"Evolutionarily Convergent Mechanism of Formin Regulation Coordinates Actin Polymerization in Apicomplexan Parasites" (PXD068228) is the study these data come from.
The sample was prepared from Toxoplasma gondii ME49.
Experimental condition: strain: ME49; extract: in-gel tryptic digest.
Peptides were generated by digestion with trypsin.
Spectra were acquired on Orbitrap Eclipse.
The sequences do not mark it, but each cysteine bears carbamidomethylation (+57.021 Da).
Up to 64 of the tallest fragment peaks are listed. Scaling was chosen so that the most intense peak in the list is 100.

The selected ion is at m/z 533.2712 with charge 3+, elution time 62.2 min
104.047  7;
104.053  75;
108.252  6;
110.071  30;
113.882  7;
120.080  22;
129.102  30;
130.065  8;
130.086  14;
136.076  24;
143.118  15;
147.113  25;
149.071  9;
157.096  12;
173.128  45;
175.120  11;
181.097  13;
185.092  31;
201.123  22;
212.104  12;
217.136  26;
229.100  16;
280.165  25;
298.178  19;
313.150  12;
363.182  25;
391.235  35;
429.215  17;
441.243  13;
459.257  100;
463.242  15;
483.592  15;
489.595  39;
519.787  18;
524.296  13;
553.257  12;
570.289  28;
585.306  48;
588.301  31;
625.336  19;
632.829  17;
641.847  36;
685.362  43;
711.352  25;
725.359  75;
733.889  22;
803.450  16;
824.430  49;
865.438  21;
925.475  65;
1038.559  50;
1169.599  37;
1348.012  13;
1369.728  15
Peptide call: MPSIMLTVHEPNTK
Certainty: 90%
Lower-ranked matches: none found
Molecular formula: C69H116N18O21S2; Theoretical neutral mass: 1596.8004 Da; Backbone bonds with an ion: 11 of 13; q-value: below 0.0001
Fragment annotation:
104.053 → Imm-M
110.071 → Imm-H
129.102 → y1-H2O
130.086 → y1-NH3
147.113 → y1
157.096 → int(PS-CO)
173.128 → int(SI-CO)
185.092 → int(PS)
201.123 → int(SI)
212.104 → int(PN)
229.100 → b2
280.165 → int(PSI-H2O)
298.178 → int(PSI)
313.150 → int(PNT)
363.182 → y6++
429.215 → b4
441.243 → y4-H2O
459.257 → y4
463.242 → y8++
489.595 → y13+++
519.787 → y9++
570.289 → b10++
585.306 → y10++
588.301 → y5
641.847 → y11++
685.362 → y12++
725.359 → y6
733.889 → y13++
824.430 → y7
925.475 → y8
1038.559 → y9
1169.599 → y10
1369.728 → y12